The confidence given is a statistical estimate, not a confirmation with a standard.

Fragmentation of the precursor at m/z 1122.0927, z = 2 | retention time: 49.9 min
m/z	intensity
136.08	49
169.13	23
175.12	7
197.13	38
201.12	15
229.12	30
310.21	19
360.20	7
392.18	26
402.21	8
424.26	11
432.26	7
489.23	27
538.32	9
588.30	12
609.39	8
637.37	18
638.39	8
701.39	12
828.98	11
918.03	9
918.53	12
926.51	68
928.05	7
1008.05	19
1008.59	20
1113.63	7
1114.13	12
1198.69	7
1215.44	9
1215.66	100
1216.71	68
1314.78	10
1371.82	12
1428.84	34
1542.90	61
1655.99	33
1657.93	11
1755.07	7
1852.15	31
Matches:
1. DLYPVINGGVPETTELLKER | 90%
PTMs: none | Elemental formula: C100H163N25O33 | Calculated mass: 2242.1845 Da | From protein: Aldehyde dehydrogenase, dimeric NADP-preferring (ALDH3A1, P30838) | Location: 161-180 | Protein's organism: Homo sapiens
Fragment annotation:
- 136.08: imm. Y
- 169.13: internal PV-CO
- 175.12: y1
- 197.13: internal PV
- 201.12: a2
- 229.12: b2
- 310.21: internal PVI
- 392.18: b3
- 432.26: y3
- 489.23: b4
- 588.30: b5
- 701.39: b6
- 926.51: y17²⁺
- 1008.05: y18²⁺
- 1215.66: y10

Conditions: Sample source (organism): Homo sapiens. The digestion used trypsin. Fragmentation: HCD.